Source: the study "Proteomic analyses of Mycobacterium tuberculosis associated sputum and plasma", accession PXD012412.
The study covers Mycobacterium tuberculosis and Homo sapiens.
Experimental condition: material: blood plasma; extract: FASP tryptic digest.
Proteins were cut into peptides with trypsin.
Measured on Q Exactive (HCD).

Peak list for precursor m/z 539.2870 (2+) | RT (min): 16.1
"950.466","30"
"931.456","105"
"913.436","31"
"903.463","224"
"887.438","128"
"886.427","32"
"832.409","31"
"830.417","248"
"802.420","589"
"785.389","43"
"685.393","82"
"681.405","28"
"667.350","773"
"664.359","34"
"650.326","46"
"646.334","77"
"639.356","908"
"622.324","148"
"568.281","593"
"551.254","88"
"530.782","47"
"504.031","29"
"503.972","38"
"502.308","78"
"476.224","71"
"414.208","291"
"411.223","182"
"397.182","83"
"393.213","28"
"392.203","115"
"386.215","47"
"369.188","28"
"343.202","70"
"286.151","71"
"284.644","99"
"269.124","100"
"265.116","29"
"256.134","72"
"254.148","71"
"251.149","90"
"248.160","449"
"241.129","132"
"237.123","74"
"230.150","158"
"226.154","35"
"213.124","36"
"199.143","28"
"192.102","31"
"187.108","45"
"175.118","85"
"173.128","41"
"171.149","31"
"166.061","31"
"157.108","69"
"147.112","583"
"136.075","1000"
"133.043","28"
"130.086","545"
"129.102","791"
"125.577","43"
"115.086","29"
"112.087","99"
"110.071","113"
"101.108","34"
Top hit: REQPGVYTK (99%)
Modifications: none; Precursor error: -1.9 ppm; Share of listed intensity explained: 81%; Bond coverage: 7 of 8; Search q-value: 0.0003; Protein match: Plasma kallikrein (KLKB1, P03952); Protein positions: 605-613; Species: Homo sapiens; Measured neutral mass: 1076.559 Da
Peak assignments: imm(K) (101.108), imm(R-NH3) (112.087), y1-H2O (129.102), y1-NH3 (130.086), imm(Y) (136.075), y1 (147.112), y2-H2O (230.150), internal YT-CO (237.123), y2 (248.160), internal PGV (254.148), b4^2+ (256.134), internal YT (265.116), b2-NH3 (269.124), b5^2+ (284.644), b2 (286.151), a3 (386.215), y3-H2O (393.213), b3-NH3 (397.182), y3 (411.223), b3 (414.208), b5-NH3 (551.254), b5 (568.281), a6 (639.356), b6-NH3 (650.326), y6 (664.359), b6 (667.350), a7 (802.420), b7 (830.417), y8-H2O (903.463), b8 (931.456)